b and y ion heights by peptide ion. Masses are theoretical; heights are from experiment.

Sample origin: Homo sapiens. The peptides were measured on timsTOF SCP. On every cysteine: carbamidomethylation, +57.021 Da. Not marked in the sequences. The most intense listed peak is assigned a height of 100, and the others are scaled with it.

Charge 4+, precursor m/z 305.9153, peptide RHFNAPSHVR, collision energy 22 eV
* (274.187, 67) = y2
* (278.143, 100) = b4²⁺
* (294.167, 44) = b2
* (298.169, 85) = y5²⁺
* (411.246, 50) = y3
* (441.236, 63) = b3
* (498.278, 59) = y4
* (555.279, 67) = b4
* (595.331, 67) = y5
* (626.316, 60) = b5
* (666.368, 26) = y6

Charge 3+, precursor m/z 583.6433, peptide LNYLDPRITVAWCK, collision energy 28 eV
* (228.134, 25) = b2
* (307.143, 37) = y2
* (391.198, 28) = b3
* (493.223, 7) = y3
* (564.260, 35) = y4
* (565.811, 100) = y9²⁺
* (619.309, 24) = b5
* (623.324, 35) = y10²⁺
* (663.328, 24) = y5
* (679.866, 32) = y11²⁺
* (761.398, 52) = y12²⁺
* (818.419, 42) = y13²⁺

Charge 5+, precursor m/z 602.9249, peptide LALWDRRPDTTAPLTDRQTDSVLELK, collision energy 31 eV
* (251.665, 94) = y4²⁺
* (502.324, 42) = y4
* (601.392, 57) = y5
* (663.352, 57) = b11²⁺
* (688.424, 14) = y6
* (698.870, 100) = b12²⁺
* (702.870, 77) = y12²⁺
* (904.499, 6) = y8
* (911.521, 31) = b7

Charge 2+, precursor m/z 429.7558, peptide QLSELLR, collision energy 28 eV
* (288.203, 29) = y2
* (329.182, 33) = b3
* (401.287, 69) = y3
* (530.330, 38) = y4
* (617.362, 100) = y5
* (730.446, 34) = y6

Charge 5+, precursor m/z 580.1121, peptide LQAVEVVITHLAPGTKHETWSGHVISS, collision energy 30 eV
* (242.150, 56) = b2
* (300.161, 60) = y6²⁺
* (313.187, 83) = b3
* (405.234, 40) = y4
* (412.255, 100) = b4
* (541.298, 19) = b5
* (599.315, 58) = y6
* (620.291, 77) = y11²⁺
* (640.366, 38) = b6
* (811.900, 68) = y15²⁺
* (972.490, 42) = y18²⁺
* (973.474, 17) = y9
* (1102.516, 83) = y10

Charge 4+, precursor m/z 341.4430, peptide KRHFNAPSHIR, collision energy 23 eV
* (213.135, 42) = y3²⁺
* (285.203, 31) = b2
* (288.203, 54) = y2
* (305.177, 48) = y5²⁺
* (342.190, 44) = b5²⁺
* (377.709, 38) = b6²⁺
* (422.262, 39) = b3
* (425.262, 66) = y3
* (426.235, 25) = b7²⁺
* (469.751, 38) = b8²⁺
* (512.294, 100) = y4
* (569.331, 40) = b4
* (609.347, 53) = y5
* (680.384, 17) = y6
* (683.374, 23) = b5
* (754.411, 28) = b6
* (794.427, 7) = y7
* (938.495, 23) = b8

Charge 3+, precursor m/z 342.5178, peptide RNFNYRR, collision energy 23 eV
* (271.151, 52) = b2
* (304.667, 35) = y4²⁺
* (378.201, 30) = y5²⁺
* (418.220, 22) = b3
* (426.217, 26) = b6²⁺
* (435.222, 100) = y6²⁺
* (532.263, 22) = b4
* (608.326, 26) = y4
* (695.326, 35) = b5
* (755.395, 22) = y5
* (869.438, 14) = y6

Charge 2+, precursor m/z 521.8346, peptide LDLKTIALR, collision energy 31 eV
* (229.118, 74) = b2
* (342.202, 34) = b3
* (359.240, 60) = y3
* (470.297, 26) = b4
* (571.345, 26) = b5
* (573.372, 50) = y5
* (684.429, 30) = b6
* (701.467, 100) = y6
* (814.551, 93) = y7

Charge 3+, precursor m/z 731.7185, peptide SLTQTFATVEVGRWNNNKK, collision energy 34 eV
* (302.171, 43) = b3
* (430.230, 18) = b4
* (503.294, 44) = y4
* (531.277, 37) = b5
* (672.363, 51) = y11²⁺
* (722.886, 43) = y12²⁺
* (749.383, 31) = b7
* (758.405, 77) = y13²⁺
* (803.416, 35) = y6
* (831.939, 100) = y14²⁺
* (882.463, 52) = y15²⁺
* (946.492, 58) = y16²⁺
* (997.016, 63) = y17²⁺
* (1244.649, 31) = y10

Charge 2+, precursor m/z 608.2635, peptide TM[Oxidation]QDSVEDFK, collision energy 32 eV
* (249.090, 47) = b2
* (294.181, 55) = y2
* (377.149, 7) = b3
* (409.208, 100) = y3
* (492.176, 85) = b4
* (538.251, 49) = y4
* (579.208, 83) = b5
* (637.319, 91) = y5
* (678.276, 69) = b6
* (724.351, 75) = y6
* (839.378, 56) = y7
* (967.437, 15) = y8
* (1114.472, 96) = y9